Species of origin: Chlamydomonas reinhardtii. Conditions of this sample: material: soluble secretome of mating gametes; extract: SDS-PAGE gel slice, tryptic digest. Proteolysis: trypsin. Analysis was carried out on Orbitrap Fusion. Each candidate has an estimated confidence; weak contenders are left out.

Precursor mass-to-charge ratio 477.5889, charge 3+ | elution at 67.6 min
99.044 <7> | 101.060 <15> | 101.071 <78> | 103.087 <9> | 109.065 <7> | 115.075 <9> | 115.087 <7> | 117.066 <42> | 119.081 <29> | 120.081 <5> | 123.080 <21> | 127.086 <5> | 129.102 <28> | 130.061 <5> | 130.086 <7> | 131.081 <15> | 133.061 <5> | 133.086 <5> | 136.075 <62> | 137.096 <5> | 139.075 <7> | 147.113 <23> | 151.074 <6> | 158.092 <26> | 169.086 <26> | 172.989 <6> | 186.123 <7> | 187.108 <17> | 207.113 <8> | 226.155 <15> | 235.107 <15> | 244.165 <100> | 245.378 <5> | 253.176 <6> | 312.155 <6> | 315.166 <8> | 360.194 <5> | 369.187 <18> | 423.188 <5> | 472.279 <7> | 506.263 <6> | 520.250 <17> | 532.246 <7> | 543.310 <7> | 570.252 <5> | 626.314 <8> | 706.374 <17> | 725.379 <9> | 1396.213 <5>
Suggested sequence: GKEPVDVYAIDPK (99%)
Mods: none
Mass error: -0.3 ppm
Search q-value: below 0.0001
Protein match: Uncharacterized protein (CHLRE_08g378601v5, A0A2K3DHV9)
Residues: 35-47
Precursor neutral mass: 1429.745 Da
Order not fixed by the main ion series: G1-K2, P4-D6, I10-D11
Ion assignments:
99.044 <7> = unassigned | 101.060 <15> = unassigned | 101.071 <78> = unassigned | 103.087 <9> = unassigned | 109.065 <7> = unassigned | 115.075 <9> = unassigned | 115.087 <7> = unassigned | 117.066 <42> = unassigned | 119.081 <29> = unassigned | 120.081 <5> = unassigned | 123.080 <21> = unassigned | 127.086 <5> = unassigned | 129.102 <28> = y1-H2O | 130.061 <5> = unassigned | 130.086 <7> = y1-NH3 | 131.081 <15> = unassigned | 133.061 <5> = unassigned | 133.086 <5> = unassigned | 136.075 <62> = imm Y | 137.096 <5> = unassigned | 139.075 <7> = unassigned | 147.113 <23> = y1 | 151.074 <6> = unassigned | 158.092 <26> = unassigned | 169.086 <26> = unassigned | 172.989 <6> = unassigned | 186.123 <7> = b2 | 187.108 <17> = unassigned | 207.113 <8> = unassigned | 226.155 <15> = y2-H2O | 235.107 <15> = unassigned | 244.165 <100> = y2 | 245.378 <5> = unassigned | 253.176 <6> = unassigned | 312.155 <6> = int PVD | 315.166 <8> = b3 | 360.194 <5> = unassigned | 369.187 <18> = unassigned | 423.188 <5> = unassigned | 472.279 <7> = y4 | 506.263 <6> = unassigned | 520.250 <17> = unassigned | 532.246 <7> = unassigned | 543.310 <7> = y5 | 570.252 <5> = unassigned | 626.314 <8> = b6 | 706.374 <17> = y6 | 725.379 <9> = b7 | 1396.213 <5> = unassigned